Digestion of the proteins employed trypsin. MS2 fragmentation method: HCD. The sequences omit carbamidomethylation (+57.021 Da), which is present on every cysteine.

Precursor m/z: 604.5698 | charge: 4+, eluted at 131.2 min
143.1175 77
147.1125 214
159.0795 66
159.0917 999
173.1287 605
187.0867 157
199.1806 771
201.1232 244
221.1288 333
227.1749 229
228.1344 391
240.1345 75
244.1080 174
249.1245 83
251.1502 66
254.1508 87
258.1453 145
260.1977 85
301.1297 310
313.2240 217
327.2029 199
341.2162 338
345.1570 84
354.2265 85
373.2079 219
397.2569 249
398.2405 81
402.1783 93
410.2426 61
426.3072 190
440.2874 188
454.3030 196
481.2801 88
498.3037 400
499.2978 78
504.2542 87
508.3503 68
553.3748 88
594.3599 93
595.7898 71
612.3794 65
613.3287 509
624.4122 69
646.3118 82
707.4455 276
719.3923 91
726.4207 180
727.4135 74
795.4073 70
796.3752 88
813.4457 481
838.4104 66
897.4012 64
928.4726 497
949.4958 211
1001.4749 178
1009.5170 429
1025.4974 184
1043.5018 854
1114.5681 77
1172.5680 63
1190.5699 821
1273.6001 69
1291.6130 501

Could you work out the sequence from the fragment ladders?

The 4+ precursor ion, m/z 604.5698, has neutral mass 2414.250 Da.

From the C-terminus, the y series, with water plus one proton (19.018) as its origin:
y1 147.1125: +128.0947 = K
y2 260.1977: +113.0852 = L/I
y3 397.2569: +137.0592 = H
y4 498.3037: +101.0468 = T
y5 613.3287: +115.0250 = D
y6 726.4207: +113.0920 = L/I
y7 813.4457: +87.0250 = S
y8 928.4726: +115.0269 = D
y9 1043.5018: +115.0292 = D
y10 1190.5699: +147.0681 = F
y11 1291.6130: +101.0431 = T
The gap from the last y ion to the whole peptide (MH+) is 1123.64, which corresponds to an unassigned stretch

From a start of one proton (1.007), the b ions read from the N-terminal end:
b2 227.1749: +226.1676 = possibly L/I + L/I
b 341.2162: +114.0413 = possibly N, or G + G
b 454.3030: +113.0868 = L/I
b 553.3748: +99.0718 = V
b 624.4122: +71.0374 = A

b 624.4122 plus y 1291.6130 differs from the neutral mass plus two protons by 500.24 = an unassigned stretch

Sequence with mass gaps: [226.1676][114.0413]LVA[500.24]TFDDSLDTHLK. I and L are not distinguished.

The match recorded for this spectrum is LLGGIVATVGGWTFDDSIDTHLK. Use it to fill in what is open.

226.1676: LL, 226.168 by calculation
114.0413: GG, 114.043 by calculation
500.24: TVGGW, 500.238 by calculation
Calculated mass 2414.248 Da; observed 2414.250 Da.

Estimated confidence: secure, 99%
Peaks accounted for:
147.1125 y1+
260.1977 y2+
397.2569 y3+
498.3037 y4+
613.3287 y5+
726.4207 y6+
813.4457 y7+
928.4726 y8+
1043.5018 y9+
1190.5699 y10+
595.7898 y10++
1291.6130 y11+
646.3118 y11++
796.3752 y14++
227.1749 b2+
341.2162 b4+
454.3030 b5+
553.3748 b6+
624.4122 b7+
481.2801 y4-NH3+
1025.4974 y9-H2O+
1172.5680 y10-H2O+
1273.6001 y11-H2O+
707.4455 b8-H2O+
199.1806 a2+
313.2240 a4+
426.3072 a5+
173.1287 internal-TV-CO
201.1232 internal-TV
221.1288 internal-TF-CO
228.1344 internal-LGG
240.1345 internal-TVG-H2O
244.1080 internal-GW
249.1245 internal-TF
251.1502 internal-HL
258.1453 internal-TVG
301.1297 internal-GGW
327.2029 internal-GGIV
345.1570 internal-GWT
402.1783 internal-GGWT
159.0917 imm W